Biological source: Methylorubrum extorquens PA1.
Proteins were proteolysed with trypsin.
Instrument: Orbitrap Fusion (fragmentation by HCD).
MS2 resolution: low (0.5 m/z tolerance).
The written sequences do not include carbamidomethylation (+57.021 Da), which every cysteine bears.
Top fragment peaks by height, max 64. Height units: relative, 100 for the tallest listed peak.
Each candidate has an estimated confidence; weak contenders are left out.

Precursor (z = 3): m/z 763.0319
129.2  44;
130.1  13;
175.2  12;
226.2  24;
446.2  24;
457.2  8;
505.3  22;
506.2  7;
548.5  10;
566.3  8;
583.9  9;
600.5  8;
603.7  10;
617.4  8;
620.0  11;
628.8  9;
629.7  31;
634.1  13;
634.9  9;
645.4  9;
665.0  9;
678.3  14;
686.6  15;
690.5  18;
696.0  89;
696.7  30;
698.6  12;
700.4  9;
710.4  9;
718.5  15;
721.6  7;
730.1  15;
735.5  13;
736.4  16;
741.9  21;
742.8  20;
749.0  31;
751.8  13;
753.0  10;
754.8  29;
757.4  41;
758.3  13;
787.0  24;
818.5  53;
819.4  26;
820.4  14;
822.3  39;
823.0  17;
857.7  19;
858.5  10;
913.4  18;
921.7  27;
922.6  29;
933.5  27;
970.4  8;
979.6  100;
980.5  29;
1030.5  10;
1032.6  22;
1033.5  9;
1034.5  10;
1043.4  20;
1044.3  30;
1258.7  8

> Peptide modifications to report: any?
No modifications to list.

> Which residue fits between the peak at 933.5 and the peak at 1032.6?
Measured gap 99.1 versus residue mass 99.1: a match to valine (V).

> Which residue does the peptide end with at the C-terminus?
Arginine, symbol R.

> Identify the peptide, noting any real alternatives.
TTKDQAAAENPKVDPTDESNR (near certain)

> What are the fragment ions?
175.2 = y1 +R; 505.3 = y4 +ESN; 721.6 = y6 +TD; 818.5 = y7 +P; 933.5 = y8 +D; 1032.6 = y9 +V; 629.7 = y11^2 +PK; 686.6 = y12^2 +N; 822.3 = y15^2 +AAE; 548.5 = y15^3; 857.7 = y16^2 +A; 921.7 = y17^2 +Q; 1043.4 = y19^2 +KD; 696.0 = y19^3; 446.2 = b4; 645.4 = b6 +QA; 1030.5 = b10; 628.8 = b12^2 +PK; 735.5 = b14^2 +VD; 617.4 = a6; 757.4 = parent-H2O^3; 506.2 = y4+i; 819.4 = y7+i; 1033.5 = y9+i

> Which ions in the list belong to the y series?
y1, y4, y6, y7, y8, y9, y11, y12, y15, y16, y17 and y19.

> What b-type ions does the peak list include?
b4, b6, b10, b12 and b14.

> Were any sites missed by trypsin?
2, on the C-terminal side of K3 and K12.